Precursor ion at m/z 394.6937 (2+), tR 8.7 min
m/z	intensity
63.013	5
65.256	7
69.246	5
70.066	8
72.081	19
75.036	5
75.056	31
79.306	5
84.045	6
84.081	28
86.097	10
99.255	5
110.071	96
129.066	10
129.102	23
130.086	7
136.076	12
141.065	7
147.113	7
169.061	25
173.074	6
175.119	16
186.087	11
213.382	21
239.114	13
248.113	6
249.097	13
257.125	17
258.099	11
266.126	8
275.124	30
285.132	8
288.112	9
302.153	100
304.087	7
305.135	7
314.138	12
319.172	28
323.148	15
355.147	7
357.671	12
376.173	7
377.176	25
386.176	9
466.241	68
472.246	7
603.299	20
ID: GQHFGSR
Chance of being right: 0.98
Alternatives: none
Mods: none | Elemental formula: C33H49N13O10 | Theoretical neutral mass: 787.3725 Da | Precursor error: +0.4 ppm | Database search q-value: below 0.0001 | Observed mass: 787.373 Da | Residues whose order the peaks leave open: G1-Q2, G5-S6
Identified fragments:
302.15	y5^2
110.07	imm. H
466.24	y4
319.17	y3
169.06	b2-NH3
603.30	y5
175.12	y1
323.15	b3
357.67	y6-NH3^2
186.09	b2
386.18	precursor-NH3^2
266.13	internal QH
285.13	internal HF
305.14	b3-H2O
84.05	imm. Q-NH3

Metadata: Sample: Maribacter sp. MAR_2009_72. Conditions of this sample: strain: MAR_2009_72 (DSM 29384); material: cells; medium: HaHa_100V with 0.3 g/L casamino acids; treatment: galactose; dose: 2 g/L; time: harvest at OD600 0.25. The proteins underwent trypsin digestion. Mass spectrometer Q Exactive HF, fragmentation HCD.